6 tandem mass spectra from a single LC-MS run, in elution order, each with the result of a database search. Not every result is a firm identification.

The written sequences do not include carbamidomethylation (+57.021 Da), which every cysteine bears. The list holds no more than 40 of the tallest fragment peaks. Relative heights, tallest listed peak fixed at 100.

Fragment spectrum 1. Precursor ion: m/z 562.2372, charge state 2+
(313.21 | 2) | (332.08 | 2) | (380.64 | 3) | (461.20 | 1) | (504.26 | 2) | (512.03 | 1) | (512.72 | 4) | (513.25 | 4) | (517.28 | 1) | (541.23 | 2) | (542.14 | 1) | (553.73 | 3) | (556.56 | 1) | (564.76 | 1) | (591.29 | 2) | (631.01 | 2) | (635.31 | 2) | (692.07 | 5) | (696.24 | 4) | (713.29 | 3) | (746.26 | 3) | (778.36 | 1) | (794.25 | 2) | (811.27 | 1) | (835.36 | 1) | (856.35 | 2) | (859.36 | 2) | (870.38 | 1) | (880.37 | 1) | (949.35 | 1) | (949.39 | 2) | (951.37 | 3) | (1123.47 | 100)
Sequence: RRDYY(ph)DR
How sure: more likely than not
Also possible: RRDY(ph)YDR [less likely]
The site of the modification is ambiguous.
Peaks accounted for for the first candidate:
(313.21 | 2) b2 | (332.08 | 2) unknown | (380.64 | 3) unknown | (461.20 | 1) unknown | (504.26 | 2) unknown | (512.03 | 1) unknown | (512.72 | 4) unknown | (513.25 | 4) p-H3PO4++ | (517.28 | 1) unknown | (541.23 | 2) unknown | (542.14 | 1) unknown | (553.73 | 3) p-NH3++ | (556.56 | 1) unknown | (564.76 | 1) unknown | (591.29 | 2) b4 | (631.01 | 2) unknown | (635.31 | 2) unknown | (692.07 | 5) unknown | (696.24 | 4) y4 | (713.29 | 3) unknown | (746.26 | 3) unknown | (778.36 | 1) unknown | (794.25 | 2) y5-NH3 | (811.27 | 1) y5 | (835.36 | 1) unknown | (856.35 | 2) unknown | (859.36 | 2) unknown | (870.38 | 1) unknown | (880.37 | 1) unknown | (949.35 | 1) b6 | (949.39 | 2) unknown | (951.37 | 3) unknown | (1123.47 | 100) p

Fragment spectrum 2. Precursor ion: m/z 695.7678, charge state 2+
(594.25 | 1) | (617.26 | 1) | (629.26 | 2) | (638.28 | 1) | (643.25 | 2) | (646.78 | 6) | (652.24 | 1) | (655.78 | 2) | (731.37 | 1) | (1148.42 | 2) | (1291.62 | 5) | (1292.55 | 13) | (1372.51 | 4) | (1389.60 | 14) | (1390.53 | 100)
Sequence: SRSFS(ph)SSAEEHS
How sure: less likely
Also possible: SRS(ph)FSSSAEEHS [less likely]; SRSFSS(ph)SAEEHS [less likely]; SRSFSSS(ph)AEEHS [less likely]
The site of the modification is ambiguous.
Peaks accounted for for the first candidate:
(594.25 | 1) b11-H3PO4++ | (617.26 | 1) unknown | (629.26 | 2) unknown | (638.28 | 1) unknown | (643.25 | 2) b11++ | (646.78 | 6) p-H3PO4++ | (652.24 | 1) y11++ | (655.78 | 2) unknown | (731.37 | 1) unknown | (1148.42 | 2) b10 | (1291.62 | 5) unknown | (1292.55 | 13) unknown | (1372.51 | 4) unknown | (1389.60 | 14) unknown | (1390.53 | 100) p

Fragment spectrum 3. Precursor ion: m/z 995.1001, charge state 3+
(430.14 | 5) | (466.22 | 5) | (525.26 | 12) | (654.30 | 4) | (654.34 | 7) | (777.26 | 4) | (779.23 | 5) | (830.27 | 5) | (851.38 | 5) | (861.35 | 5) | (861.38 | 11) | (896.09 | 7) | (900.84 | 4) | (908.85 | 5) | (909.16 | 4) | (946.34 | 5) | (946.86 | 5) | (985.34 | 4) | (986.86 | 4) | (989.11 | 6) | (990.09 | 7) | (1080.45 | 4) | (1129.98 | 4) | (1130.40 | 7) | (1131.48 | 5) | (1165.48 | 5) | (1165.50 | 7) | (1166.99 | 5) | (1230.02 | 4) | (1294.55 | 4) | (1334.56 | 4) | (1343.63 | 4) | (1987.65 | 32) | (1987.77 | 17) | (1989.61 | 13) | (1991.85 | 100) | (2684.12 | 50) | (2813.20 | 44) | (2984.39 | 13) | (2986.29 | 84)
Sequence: VAEPGAEATSSTGEES(ph)GSEHPPAVPMHNK
How sure: less likely
Also possible: VAEPGAEATSSTGEESGS(ph)EHPPAVPMHNK [less likely]; VAEPGAEATSS(ph)TGEESGSEHPPAVPMHNK [less likely]; VAEPGAEATS(ph)STGEESGSEHPPAVPMHNK [less likely]
The site of the modification is ambiguous.
Peaks accounted for for the first candidate:
(430.14 | 5) unknown | (466.22 | 5) unknown | (525.26 | 12) b6 | (654.30 | 4) b7 | (654.34 | 7) unknown | (777.26 | 4) unknown | (779.23 | 5) unknown | (830.27 | 5) unknown | (851.38 | 5) unknown | (861.35 | 5) unknown | (861.38 | 11) unknown | (896.09 | 7) unknown | (900.84 | 4) unknown | (908.85 | 5) unknown | (909.16 | 4) unknown | (946.34 | 5) unknown | (946.86 | 5) unknown | (985.34 | 4) unknown | (986.86 | 4) unknown | (989.11 | 6) p-H2O+++ | (990.09 | 7) unknown | (1080.45 | 4) unknown | (1129.98 | 4) y21++ | (1130.40 | 7) unknown | (1131.48 | 5) unknown | (1165.48 | 5) y22++ | (1165.50 | 7) unknown | (1166.99 | 5) unknown | (1230.02 | 4) y23++ | (1294.55 | 4) unknown | (1334.56 | 4) unknown | (1343.63 | 4) y12 | (1987.65 | 32) unknown | (1987.77 | 17) unknown | (1989.61 | 13) unknown | (1991.85 | 100) unknown | (2684.12 | 50) y26 | (2813.20 | 44) y27 | (2984.39 | 13) unknown | (2986.29 | 84) unknown

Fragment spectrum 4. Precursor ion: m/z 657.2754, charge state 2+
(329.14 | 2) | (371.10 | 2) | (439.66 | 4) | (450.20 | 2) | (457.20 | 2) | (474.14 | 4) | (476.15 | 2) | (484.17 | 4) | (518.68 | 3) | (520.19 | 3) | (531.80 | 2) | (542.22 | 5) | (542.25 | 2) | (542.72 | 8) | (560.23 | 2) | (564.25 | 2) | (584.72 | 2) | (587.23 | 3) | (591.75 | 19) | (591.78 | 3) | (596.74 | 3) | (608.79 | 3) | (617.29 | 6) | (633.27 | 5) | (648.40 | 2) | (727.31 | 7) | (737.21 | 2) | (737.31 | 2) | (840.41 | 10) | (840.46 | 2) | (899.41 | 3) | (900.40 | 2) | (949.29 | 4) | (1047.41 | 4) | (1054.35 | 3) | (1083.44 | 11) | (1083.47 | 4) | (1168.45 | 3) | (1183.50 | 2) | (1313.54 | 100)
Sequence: MVY(ph)IY(ph)HSLK
How sure: highly likely
Also possible: MVY(ph)IYHS(ph)LK [less likely]
The site of the modification is ambiguous.
Peaks accounted for for the first candidate:
(329.14 | 2) unknown | (371.10 | 2) unknown | (439.66 | 4) unknown | (450.20 | 2) unknown | (457.20 | 2) unknown | (474.14 | 4) b3 | (476.15 | 2) unknown | (484.17 | 4) b6++ | (518.68 | 3) b7-H2O++ | (520.19 | 3) unknown | (531.80 | 2) unknown | (542.22 | 5) y7++ | (542.25 | 2) unknown | (542.72 | 8) unknown | (560.23 | 2) unknown | (564.25 | 2) unknown | (584.72 | 2) unknown | (587.23 | 3) b4 | (591.75 | 19) y8++ | (591.78 | 3) unknown | (596.74 | 3) unknown | (608.79 | 3) unknown | (617.29 | 6) unknown | (633.27 | 5) unknown | (648.40 | 2) unknown | (727.31 | 7) y5 | (737.21 | 2) Y(ph)IY(ph)H internal | (737.31 | 2) unknown | (840.41 | 10) y6 | (840.46 | 2) unknown | (899.41 | 3) unknown | (900.40 | 2) unknown | (949.29 | 4) b6-H2O | (1047.41 | 4) unknown | (1054.35 | 3) b7 | (1083.44 | 11) y7 | (1083.47 | 4) unknown | (1168.45 | 3) unknown | (1183.50 | 2) unknown | (1313.54 | 100) p

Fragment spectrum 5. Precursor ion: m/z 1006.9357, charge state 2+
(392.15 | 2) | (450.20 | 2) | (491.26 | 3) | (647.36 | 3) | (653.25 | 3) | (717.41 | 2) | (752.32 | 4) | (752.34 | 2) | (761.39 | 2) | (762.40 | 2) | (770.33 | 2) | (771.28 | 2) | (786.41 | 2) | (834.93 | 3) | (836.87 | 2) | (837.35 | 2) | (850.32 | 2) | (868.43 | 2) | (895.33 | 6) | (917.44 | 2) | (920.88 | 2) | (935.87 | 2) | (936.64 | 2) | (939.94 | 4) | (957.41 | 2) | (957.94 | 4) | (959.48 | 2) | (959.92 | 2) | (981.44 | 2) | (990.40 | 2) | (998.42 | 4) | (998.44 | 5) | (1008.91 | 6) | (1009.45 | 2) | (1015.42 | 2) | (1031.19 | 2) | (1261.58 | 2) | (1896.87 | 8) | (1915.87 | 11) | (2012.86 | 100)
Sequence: EPNSENVDISS(ph)GGGVTGWK
How sure: about even
Also possible: EPNSENVDIS(ph)SGGGVTGWK [less likely]
The site of the modification is ambiguous.
Peaks accounted for for the first candidate:
(392.15 | 2) unknown | (450.20 | 2) unknown | (491.26 | 3) y4 | (647.36 | 3) y6 | (653.25 | 3) b6-H2O | (717.41 | 2) unknown | (752.32 | 4) b7-H2O | (752.34 | 2) unknown | (761.39 | 2) y8 | (762.40 | 2) unknown | (770.33 | 2) b7 | (771.28 | 2) unknown | (786.41 | 2) unknown | (834.93 | 3) unknown | (836.87 | 2) y16++ | (837.35 | 2) unknown | (850.32 | 2) unknown | (868.43 | 2) unknown | (895.33 | 6) unknown | (917.44 | 2) y10-H3PO4 | (920.88 | 2) unknown | (935.87 | 2) unknown | (936.64 | 2) unknown | (939.94 | 4) unknown | (957.41 | 2) unknown | (957.94 | 4) p-H3PO4++ | (959.48 | 2) unknown | (959.92 | 2) unknown | (981.44 | 2) b9-NH3 | (990.40 | 2) unknown | (998.42 | 4) p-NH3++ | (998.44 | 5) b9 | (1008.91 | 6) unknown | (1009.45 | 2) unknown | (1015.42 | 2) y10 | (1031.19 | 2) unknown | (1261.58 | 2) unknown | (1896.87 | 8) unknown | (1915.87 | 11) unknown | (2012.86 | 100) p

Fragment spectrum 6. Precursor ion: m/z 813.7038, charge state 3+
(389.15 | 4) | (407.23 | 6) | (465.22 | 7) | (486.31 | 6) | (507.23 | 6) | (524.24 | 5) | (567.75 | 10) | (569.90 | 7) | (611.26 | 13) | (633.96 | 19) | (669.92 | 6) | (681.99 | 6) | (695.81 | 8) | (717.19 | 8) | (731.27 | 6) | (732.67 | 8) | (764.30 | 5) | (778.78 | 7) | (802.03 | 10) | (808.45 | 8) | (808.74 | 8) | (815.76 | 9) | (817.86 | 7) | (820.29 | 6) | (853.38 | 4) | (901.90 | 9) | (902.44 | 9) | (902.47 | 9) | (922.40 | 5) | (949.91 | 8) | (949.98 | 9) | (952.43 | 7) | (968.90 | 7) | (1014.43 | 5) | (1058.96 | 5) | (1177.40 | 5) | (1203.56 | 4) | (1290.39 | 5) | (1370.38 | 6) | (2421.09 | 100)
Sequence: QPVSEPPADQVASDMPHS(ph)PTLR
How sure: about even
Peaks accounted for:
(389.15 | 4) unknown | (407.23 | 6) unknown | (465.22 | 7) unknown | (486.31 | 6) y4 | (507.23 | 6) unknown | (524.24 | 5) b5-NH3 | (567.75 | 10) unknown | (569.90 | 7) unknown | (611.26 | 13) unknown | (633.96 | 19) unknown | (669.92 | 6) unknown | (681.99 | 6) unknown | (695.81 | 8) y12++ | (717.19 | 8) unknown | (731.27 | 6) unknown | (732.67 | 8) unknown | (764.30 | 5) unknown | (778.78 | 7) unknown | (802.03 | 10) unknown | (808.45 | 8) unknown | (808.74 | 8) unknown | (815.76 | 9) unknown | (817.86 | 7) unknown | (820.29 | 6) unknown | (853.38 | 4) unknown | (901.90 | 9) unknown | (902.44 | 9) unknown | (902.47 | 9) unknown | (922.40 | 5) unknown | (949.91 | 8) y17++ | (949.98 | 9) unknown | (952.43 | 7) unknown | (968.90 | 7) b18-NH3++ | (1014.43 | 5) y18++ | (1058.96 | 5) unknown | (1177.40 | 5) unknown | (1203.56 | 4) unknown | (1290.39 | 5) unknown | (1370.38 | 6) unknown | (2421.09 | 100) unknown

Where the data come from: Species: Homo sapiens. Sample conditions: strain: HEK293T; material: cell lysate; extract: TiO2 phosphopeptide enrichment. Cleavage enzyme: trypsin.